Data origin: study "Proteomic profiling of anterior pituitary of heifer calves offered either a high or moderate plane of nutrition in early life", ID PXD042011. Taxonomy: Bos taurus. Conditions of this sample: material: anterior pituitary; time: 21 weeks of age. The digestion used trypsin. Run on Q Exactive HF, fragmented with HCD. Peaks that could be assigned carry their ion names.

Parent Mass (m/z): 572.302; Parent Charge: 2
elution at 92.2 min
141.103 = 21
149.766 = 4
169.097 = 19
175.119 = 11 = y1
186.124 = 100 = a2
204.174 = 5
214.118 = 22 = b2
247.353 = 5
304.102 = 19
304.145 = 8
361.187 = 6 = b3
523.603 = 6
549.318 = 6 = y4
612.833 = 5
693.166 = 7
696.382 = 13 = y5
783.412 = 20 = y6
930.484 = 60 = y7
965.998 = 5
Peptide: NVFSFFLNR
Confidence in the match: almost certain, 99%
Modified residues: none; Intensity explained: 69%; Observed mass: 1142.589 Da; Stretches of unproven order: N1-V2, F6-N8